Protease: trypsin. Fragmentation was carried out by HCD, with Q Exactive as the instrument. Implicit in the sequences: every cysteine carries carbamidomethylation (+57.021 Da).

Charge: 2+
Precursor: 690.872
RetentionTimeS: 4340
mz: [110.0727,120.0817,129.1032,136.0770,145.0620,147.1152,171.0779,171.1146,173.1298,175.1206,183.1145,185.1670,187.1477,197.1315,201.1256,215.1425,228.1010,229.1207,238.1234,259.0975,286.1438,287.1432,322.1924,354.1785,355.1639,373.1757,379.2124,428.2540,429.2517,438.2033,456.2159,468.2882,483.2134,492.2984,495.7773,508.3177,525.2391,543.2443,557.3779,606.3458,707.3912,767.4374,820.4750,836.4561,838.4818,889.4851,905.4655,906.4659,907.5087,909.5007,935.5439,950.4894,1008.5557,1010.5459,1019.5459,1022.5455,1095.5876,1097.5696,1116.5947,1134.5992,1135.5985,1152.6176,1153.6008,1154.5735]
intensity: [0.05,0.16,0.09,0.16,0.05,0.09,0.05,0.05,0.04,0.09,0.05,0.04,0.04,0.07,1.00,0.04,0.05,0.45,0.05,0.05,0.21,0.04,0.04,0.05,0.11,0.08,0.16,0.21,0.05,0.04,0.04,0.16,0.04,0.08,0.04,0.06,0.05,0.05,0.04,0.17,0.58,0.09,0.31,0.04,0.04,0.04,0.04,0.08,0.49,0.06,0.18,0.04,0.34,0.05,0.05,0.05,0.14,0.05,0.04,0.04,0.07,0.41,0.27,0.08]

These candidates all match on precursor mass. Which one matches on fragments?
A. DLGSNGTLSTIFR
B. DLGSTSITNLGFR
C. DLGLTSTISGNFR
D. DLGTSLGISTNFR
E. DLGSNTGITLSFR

Choose B, DLGSTSITNLGFR. Matched fragment ions of the b and y series: 8 for A, 14 for B, 6 for C, 7 for D and 8 for E.

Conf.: 0.99
Assignments:
m/z 120.0817: immonium F
m/z 145.0620: int(GS)
m/z 171.1146: int(LG)
m/z 175.1206: y1
m/z 187.1477: int(IT-CO)
m/z 197.1315: int(IT-H2O)
m/z 201.1256: a2
m/z 215.1425: int(IT)
m/z 229.1207: b2
m/z 286.1438: b3
m/z 322.1924: y2
m/z 355.1639: b4-H2O
m/z 373.1757: b4
m/z 379.2124: y3
m/z 456.2159: b5-H2O
m/z 492.2984: y4
m/z 495.7773: y9-H2O^2
m/z 543.2443: b6-H2O
m/z 606.3458: y5
m/z 707.3912: y6
m/z 820.4750: y7
m/z 907.5087: y8
m/z 1008.5557: y9
m/z 1095.5876: y10
m/z 1134.5992: y11-H2O
m/z 1152.6176: y11